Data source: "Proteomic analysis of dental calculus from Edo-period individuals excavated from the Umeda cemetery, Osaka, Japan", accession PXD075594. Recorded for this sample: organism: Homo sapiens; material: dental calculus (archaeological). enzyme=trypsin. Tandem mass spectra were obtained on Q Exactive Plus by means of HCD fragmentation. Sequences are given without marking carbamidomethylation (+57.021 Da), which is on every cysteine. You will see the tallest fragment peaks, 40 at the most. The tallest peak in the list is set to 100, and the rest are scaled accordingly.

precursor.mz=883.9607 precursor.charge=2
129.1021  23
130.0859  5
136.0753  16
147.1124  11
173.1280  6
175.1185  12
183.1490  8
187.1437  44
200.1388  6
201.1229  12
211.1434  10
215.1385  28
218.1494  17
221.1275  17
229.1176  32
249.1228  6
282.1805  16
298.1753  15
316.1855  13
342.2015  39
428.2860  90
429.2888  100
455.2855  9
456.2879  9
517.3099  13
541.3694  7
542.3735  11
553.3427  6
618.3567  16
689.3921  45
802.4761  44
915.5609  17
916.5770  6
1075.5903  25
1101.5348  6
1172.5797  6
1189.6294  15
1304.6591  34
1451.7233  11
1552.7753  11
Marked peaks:
175.1185: y_1
517.3099: y_5
618.3567: y_6
689.3921: y_7
802.4761: y_8
915.5609: y_9
1075.5903: y_10
1189.6294: y_11
1304.6591: y_12
1451.7233: y_13
1552.7753: y_14
215.1385: b_2
316.1855: b_3
298.1753: b_3-H2O
187.1437: a_2
221.1275: int TF-CO
249.1228: int TF
Proposed peptide: TITFDNCIIATGSVVR (very high)
Modifications: only the fixed ones
Molecular formula: C76H127N21O25S
Precursor mass error: +2.0 ppm
Bonds covered: 11 of 15
Neutral mass: 1765.907 Da